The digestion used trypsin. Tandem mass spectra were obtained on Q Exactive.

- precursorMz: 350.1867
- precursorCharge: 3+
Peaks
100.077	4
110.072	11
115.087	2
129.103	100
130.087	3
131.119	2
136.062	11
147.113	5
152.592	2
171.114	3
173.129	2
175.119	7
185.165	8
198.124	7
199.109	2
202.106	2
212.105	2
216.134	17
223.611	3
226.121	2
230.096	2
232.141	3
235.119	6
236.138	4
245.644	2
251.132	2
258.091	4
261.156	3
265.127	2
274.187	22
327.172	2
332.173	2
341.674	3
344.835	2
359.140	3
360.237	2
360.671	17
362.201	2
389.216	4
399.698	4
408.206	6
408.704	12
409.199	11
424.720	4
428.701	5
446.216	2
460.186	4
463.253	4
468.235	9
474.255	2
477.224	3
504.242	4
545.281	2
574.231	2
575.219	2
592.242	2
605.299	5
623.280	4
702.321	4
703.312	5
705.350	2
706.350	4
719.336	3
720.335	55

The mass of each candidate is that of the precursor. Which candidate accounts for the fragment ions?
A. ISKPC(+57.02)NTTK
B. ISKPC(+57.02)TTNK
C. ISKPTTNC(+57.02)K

Answer: B (ISKPC(+57.02)TTNK). Matched b and y fragment ions: 7 for A, 9 for B and 6 for C.

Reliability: 99%
Marked peaks:
129.103 → y1-H2O
130.087 → y1-NH3
147.113 → y1
173.129 → a2
261.156 → y2
359.140 → internal-PC(+57.02)T
360.671 → y6^2
362.201 → y3
424.720 → y7^2
460.186 → internal-PC(+57.02)TT
463.253 → y4
468.235 → y8^2
574.231 → internal-PC(+57.02)TTN
623.280 → y5
702.321 → y6-H2O
703.312 → y6-NH3
720.335 → y6